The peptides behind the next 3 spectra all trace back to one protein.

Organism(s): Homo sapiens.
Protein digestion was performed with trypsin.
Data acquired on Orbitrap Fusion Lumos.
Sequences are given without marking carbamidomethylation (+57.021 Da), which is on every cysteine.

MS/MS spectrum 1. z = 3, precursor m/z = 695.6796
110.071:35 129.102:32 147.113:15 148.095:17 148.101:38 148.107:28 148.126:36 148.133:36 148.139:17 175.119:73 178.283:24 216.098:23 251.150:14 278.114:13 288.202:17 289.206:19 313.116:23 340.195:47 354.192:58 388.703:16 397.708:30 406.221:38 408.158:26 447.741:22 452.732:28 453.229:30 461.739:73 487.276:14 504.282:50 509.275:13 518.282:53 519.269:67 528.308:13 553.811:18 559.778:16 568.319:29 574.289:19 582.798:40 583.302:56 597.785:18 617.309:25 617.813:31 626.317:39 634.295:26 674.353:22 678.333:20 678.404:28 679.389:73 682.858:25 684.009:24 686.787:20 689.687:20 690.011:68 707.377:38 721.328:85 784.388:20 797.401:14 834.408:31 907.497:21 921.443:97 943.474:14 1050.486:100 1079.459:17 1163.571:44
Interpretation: KRGPMHSQLESLSDSWAR
Probability: 99%
Labelled peaks:
m/z 1050.486: y_9
m/z 921.443: y_8
m/z 721.328: y_6
m/z 175.119: y_1
m/z 461.739: b_8 2+
m/z 690.011: precursor-NH3 3+
m/z 519.269: y_4
m/z 354.192: b_6 2+
m/z 583.302: b_10 2+ isotope
m/z 518.282: b_9 2+
m/z 1163.571: y_10
m/z 582.798: b_10 2+
m/z 626.317: b_11 2+
m/z 707.377: b_6
m/z 110.071: imm H
m/z 617.813: b_11-H2O 2+ isotope
m/z 834.408: y_7
m/z 453.229: b_8-NH3 2+
m/z 397.708: b_7 2+
m/z 452.732: b_8-H2O 2+
m/z 634.295: y_5
m/z 682.858: b_12 2+
m/z 617.309: b_11-H2O 2+
m/z 216.098: SQ internal
m/z 674.353: b_12-NH3 2+
m/z 574.289: b_10-NH3 2+
m/z 388.703: b_7-H2O 2+
m/z 509.275: b_9-H2O 2+

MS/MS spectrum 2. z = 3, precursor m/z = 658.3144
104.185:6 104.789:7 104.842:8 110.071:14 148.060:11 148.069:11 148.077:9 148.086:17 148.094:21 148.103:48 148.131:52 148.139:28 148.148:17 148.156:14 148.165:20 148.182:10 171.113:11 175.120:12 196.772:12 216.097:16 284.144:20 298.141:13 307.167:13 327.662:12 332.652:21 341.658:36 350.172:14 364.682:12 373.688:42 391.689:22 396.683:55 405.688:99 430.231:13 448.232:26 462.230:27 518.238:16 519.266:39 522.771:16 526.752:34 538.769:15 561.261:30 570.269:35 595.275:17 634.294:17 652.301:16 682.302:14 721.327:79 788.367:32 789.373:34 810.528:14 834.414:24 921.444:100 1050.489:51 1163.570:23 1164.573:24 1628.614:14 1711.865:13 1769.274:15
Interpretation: RGPM[Oxidation]HSQLESLSDSWAR
Probability: 99%
Labelled peaks:
m/z 921.444: y_8
m/z 405.688: b_7 2+
m/z 721.327: y_6
m/z 396.683: b_7-H2O 2+
m/z 1050.489: y_9
m/z 519.266: y_4
m/z 341.658: b_6 2+
m/z 570.269: b_10 2+
m/z 526.752: b_9 2+
m/z 561.261: b_10-H2O 2+
m/z 462.230: b_8 2+
m/z 1164.573: y_10 isotope
m/z 834.414: y_7
m/z 1163.570: y_10
m/z 332.652: b_6-H2O 2+
m/z 634.294: y_5
m/z 595.275: b_5
m/z 216.097: SQ internal
m/z 518.238: b_9-NH3 2+
m/z 110.071: imm H
m/z 682.302: b_6
m/z 298.141: b_5 2+
m/z 175.120: y_1

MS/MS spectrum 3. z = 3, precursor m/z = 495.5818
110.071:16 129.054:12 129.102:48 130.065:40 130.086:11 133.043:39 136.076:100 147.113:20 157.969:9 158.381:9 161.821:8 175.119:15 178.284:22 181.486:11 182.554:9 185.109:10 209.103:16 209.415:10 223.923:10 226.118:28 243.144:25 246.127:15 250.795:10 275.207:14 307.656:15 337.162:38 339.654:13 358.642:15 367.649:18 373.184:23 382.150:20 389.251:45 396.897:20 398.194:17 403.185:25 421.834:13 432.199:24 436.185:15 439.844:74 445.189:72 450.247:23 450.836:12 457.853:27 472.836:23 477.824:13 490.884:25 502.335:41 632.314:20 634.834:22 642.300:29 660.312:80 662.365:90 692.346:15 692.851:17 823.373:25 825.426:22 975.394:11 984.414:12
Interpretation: TDRWTYCINKK
Probability: 99%
Labelled peaks:
m/z 136.076: imm Y
m/z 662.365: y_5
m/z 660.312: b_5
m/z 129.102: y_1-H2O
m/z 389.251: y_3
m/z 502.335: y_4
m/z 133.043: imm C(cam)
m/z 642.300: b_5-H2O
m/z 823.373: b_6
m/z 403.185: b_6-H2O 2+
m/z 373.184: b_3
m/z 825.426: y_6
m/z 634.834: y_9 2+
m/z 147.113: y_1
m/z 632.314: a_5
m/z 692.851: y_10 2+ isotope
m/z 692.346: y_10 2+
m/z 275.207: y_2
m/z 130.086: y_1-NH3

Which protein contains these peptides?
Probable E3 ubiquitin-protein ligase HERC1 (HERC1, Q15751).